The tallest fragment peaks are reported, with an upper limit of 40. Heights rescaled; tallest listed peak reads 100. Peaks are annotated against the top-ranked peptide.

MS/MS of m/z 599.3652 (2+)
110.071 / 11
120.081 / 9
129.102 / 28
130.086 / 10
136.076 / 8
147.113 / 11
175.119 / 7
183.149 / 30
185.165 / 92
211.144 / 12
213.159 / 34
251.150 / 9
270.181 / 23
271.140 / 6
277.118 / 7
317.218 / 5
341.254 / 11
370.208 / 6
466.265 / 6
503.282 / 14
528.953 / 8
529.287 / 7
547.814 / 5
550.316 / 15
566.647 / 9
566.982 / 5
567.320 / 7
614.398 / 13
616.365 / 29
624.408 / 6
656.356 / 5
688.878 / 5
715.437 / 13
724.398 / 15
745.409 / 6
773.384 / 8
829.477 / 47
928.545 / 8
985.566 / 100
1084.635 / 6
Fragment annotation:
147.113 y1 +K
317.218 y3 +AV
503.282 y5 +AD
616.365 y6 +L
715.437 y7 +V
829.477 y8 +N
928.545 y9 +V
985.566 y10 +G
1084.635 y11 +V
213.159 b2 +LV
270.181 b3 +G
129.102 y1-H2O
130.086 y1-NH3
466.265 b5-NH3
185.165 a2
271.140 int(GVN)
370.208 int(VGVN)
Proposed sequence: LVGVNVLADAVK
P(correct): 99%
Mods: none
Backbone bonds with an ion: 9 of 11
Protein: Chaperonin GroEL (groEL, P30718)
Cleavage: one end was not made by the enzyme

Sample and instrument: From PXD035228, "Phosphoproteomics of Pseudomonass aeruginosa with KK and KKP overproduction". Organism(s): Pseudomonas aeruginosa PAO1. LB cultures with L-arabinose induction; urea lysis, trypsin digestion, reduction/alkylation, phosphopeptide enrichment; nano-LC (EASY-nLC 1000, 15 cm C18) with data-dependent MS/MS on Q Exactive Plus/HF; MaxQuant search. Sample details: strain: PAO1; genotype: overexpression of pfkA-pfkB-pfpC (KKP) from pHERD20T; treatment: L-arabinose induction; medium: LB with ampicillin. Peptides were produced with trypsin as the protease. Acquisition details: instrument Q Exactive HF, fragmentation HCD.